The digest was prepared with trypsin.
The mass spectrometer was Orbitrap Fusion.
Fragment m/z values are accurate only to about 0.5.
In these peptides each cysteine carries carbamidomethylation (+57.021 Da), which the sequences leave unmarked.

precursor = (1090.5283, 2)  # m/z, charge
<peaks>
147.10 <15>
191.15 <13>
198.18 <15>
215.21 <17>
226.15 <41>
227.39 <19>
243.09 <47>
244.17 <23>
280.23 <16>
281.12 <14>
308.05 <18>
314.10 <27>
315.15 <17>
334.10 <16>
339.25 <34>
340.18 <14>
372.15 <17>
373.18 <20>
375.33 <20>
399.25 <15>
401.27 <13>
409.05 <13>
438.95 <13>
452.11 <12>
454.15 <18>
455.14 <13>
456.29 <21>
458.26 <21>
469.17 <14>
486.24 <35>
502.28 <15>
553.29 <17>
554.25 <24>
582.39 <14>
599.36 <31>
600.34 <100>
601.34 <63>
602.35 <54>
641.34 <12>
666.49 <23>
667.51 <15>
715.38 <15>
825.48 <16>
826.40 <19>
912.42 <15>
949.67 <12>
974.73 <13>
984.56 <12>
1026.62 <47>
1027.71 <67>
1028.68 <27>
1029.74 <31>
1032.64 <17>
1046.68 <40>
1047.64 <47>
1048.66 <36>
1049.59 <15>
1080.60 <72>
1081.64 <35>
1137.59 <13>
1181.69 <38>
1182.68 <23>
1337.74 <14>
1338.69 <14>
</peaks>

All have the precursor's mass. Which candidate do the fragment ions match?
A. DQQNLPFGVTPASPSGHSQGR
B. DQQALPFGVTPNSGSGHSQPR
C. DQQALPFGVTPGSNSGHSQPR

DQQNLPFGVTPASPSGHSQGR, labeled A.

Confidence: firm
Marked peaks: {"1080.60": "y11", "226.15": "b2-H2O", "1181.69": "y12", "486.24": "b4", "599.36": "b5", "1182.68": "y12 13C", "244.17": "b2", "458.26": "a4", "826.40": "b7-NH3", "215.21": "y2-NH3", "372.15": "b3", "825.48": "y8 or b7-H2O", "912.42": "y9", "469.17": "b4-NH3", "1337.74": "y14", "582.39": "b5-NH3 or y12-H2O^2", "641.34": "y6"}